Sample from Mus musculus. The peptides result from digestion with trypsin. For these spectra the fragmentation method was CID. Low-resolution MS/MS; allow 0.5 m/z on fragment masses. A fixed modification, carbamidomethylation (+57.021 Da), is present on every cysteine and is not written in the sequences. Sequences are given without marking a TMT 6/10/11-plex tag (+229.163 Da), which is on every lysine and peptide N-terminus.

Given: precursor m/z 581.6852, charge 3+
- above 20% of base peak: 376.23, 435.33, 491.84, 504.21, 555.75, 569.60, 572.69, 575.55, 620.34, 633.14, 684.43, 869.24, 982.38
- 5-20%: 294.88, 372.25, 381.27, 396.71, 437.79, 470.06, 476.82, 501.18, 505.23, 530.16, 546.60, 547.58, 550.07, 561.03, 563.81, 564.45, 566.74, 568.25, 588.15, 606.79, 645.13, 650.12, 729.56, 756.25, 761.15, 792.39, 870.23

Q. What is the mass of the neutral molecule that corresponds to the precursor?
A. The neutral mass is 1742.034 Da, from (m/z − 1.00728) × 3.

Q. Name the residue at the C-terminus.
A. Residue: lysine (K).

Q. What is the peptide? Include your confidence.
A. LSAPSALLQEQK, 0.99

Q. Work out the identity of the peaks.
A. y4-18^2+ 372.25, y1 376.23, y4^2+ 381.27, b7^2+ 435.33, y5^2+ 437.79, b8^2+ 491.84, b3 501.18, y2 504.21, y2 13C 505.23, y7^2+ 530.16, b9-18^2+ 546.60, b9^2+ 555.75, p-18^3+ 575.55, b10^2+ 620.34, y3 633.14, b11^2+ 684.43, b6 756.25, y4 761.15, b7 869.24, b7 13C 870.23, b8 982.38

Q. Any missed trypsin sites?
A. The peptide contains none.